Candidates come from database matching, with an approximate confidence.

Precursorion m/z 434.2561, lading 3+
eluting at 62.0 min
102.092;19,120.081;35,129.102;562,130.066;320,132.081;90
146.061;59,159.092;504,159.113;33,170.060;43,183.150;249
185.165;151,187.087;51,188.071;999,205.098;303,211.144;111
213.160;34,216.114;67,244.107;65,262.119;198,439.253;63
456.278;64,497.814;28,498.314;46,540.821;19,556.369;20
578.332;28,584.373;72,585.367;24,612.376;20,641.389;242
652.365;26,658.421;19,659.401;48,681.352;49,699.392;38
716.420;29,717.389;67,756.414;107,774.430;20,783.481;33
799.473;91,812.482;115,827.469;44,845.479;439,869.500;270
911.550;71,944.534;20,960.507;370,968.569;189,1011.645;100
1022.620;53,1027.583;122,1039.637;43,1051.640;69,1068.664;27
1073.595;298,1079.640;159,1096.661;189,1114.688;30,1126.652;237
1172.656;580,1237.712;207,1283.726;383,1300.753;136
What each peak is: y9+ (1172.656), immonium W (159.092), y6+ (845.479), y7+ (960.507), y1+ (205.098), y8+ (1073.595), y2+ (262.119), b9+ (1096.661), b9-NH3+ (1079.640), parent+ (1300.753), b2-NH3+ (211.144), a8+ (1011.645), b5+ (584.373), y5+ (717.389), y2-H2O+ (244.107), b4+ (456.278), b4-NH3+ (439.253), b8-NH3+ (1022.620), y1-H2O+ (187.087), b8+ (1039.637), a9+ (1068.664)
Candidate sequences:
- KVIDKRLWGW (99%)
Chemical formula: C63H97N17O13
Matched intensity: 42%
Backbone bonds with an ion: 7 of 9
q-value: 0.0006
From protein: Activating signal cointegrator 1 complex subunit 3 (ASCC3, Q8N3C0)
Position in protein: 1114-1123
Measured neutral mass: 1299.746 Da
Order not fixed by the main ion series: R6-W8

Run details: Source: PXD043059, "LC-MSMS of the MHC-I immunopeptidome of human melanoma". This one is from Homo sapiens. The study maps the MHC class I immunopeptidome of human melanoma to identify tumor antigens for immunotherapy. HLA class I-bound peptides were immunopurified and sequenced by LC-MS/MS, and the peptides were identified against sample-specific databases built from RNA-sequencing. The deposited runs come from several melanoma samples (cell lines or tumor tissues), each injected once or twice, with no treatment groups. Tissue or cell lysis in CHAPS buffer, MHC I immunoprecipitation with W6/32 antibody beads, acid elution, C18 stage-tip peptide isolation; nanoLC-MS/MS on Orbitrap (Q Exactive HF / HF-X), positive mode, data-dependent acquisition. Sample details: extract: MHC class I immunoprecipitated peptides. Protease treatment was omitted before the peptides were measured.